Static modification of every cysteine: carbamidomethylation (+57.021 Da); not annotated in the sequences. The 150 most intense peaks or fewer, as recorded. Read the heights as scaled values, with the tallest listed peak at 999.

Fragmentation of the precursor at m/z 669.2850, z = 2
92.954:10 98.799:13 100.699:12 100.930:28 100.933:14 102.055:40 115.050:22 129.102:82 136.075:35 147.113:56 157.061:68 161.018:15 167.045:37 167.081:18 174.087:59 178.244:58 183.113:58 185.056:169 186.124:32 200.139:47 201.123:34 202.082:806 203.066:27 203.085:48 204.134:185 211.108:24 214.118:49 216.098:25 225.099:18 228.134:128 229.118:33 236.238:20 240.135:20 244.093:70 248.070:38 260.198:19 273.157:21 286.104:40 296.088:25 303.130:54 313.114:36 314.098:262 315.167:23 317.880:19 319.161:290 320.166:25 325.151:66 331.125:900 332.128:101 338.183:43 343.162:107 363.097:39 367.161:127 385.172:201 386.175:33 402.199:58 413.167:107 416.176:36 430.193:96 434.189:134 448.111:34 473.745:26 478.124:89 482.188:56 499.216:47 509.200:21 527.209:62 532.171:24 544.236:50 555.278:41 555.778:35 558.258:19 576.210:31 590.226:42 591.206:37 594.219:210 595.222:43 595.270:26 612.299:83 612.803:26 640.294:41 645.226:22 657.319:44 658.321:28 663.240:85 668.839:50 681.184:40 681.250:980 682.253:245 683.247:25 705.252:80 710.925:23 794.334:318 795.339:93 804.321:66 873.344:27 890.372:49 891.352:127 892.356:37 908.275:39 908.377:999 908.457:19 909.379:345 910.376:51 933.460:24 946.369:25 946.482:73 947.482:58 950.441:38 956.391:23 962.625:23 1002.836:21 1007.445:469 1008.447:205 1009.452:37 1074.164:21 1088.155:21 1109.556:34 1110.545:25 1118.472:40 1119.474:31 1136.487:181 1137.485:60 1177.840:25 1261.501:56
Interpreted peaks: {"147.113": "y1", "204.134": "y2", "319.161": "y3", "434.189": "y4", "594.219": "y5", "681.250": "y6", "794.334": "y7", "908.377": "y8", "1007.445": "y9", "1136.487": "y10", "202.082": "b2", "331.125": "b3", "430.193": "b4", "544.236": "b5", "657.319": "b6", "129.102": "y1-18", "186.124": "y2-18", "416.176": "y4-18", "576.210": "y5-18", "663.240": "y6-18", "890.372": "y8-18", "891.352": "y8-17", "1118.472": "y10-18", "185.056": "b2-17", "313.114": "b3-18", "314.098": "b3-17", "413.167": "b4-17", "527.209": "b5-17", "640.294": "b6-17", "174.087": "a2", "303.130": "a3", "402.199": "a4", "183.113": "int IS-18", "200.139": "int NI-28", "201.123": "int IS", "211.108": "int EV-18", "214.118": "int VN", "216.098": "int NE-28", "228.134": "int NI", "229.118": "int EV", "244.093": "int NE", "248.070": "int SC", "315.167": "int NIS", "325.151": "int NEV-18", "343.162": "int NEV", "363.097": "int SCD", "448.111": "int CDN[+0.9840]G", "478.124": "int SCDN[+0.9840]", "102.055": "imm(E)", "203.085": "b2 13C", "320.166": "y3 13C", "332.128": "b3 13C", "595.222": "y5 13C", "658.321": "b6 13C", "682.253": "y6 13C", "795.339": "y7 13C", "892.356": "y8-17 13C", "909.379": "y8 13C", "910.376": "y8 13C2", "1008.447": "y9 13C", "1009.452": "y9 13C2", "1119.474": "y10-18 13C", "1137.485": "y10 13C"}
Proposed peptide: SNEVNISCDN[+0.9840]GK (confident)
PTMs: deamidation on N10
Molecular formula: C51H84N16O24S
Monoisotopic mass: 1336.5565 Da
Intensity explained: 80%
Bonds covered: 10 of 11
Organism: Prevotella intermedia
Residues whose order the peaks leave open: S1-N2

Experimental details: Organism(s): Prevotella intermedia ATCC 25611 = DSM 20706. Conditions of this sample: strain: ATCC 25611. Digestion was done with trypsin. The instrument was Orbitrap Fusion Lumos, and the fragmentation method was HCD.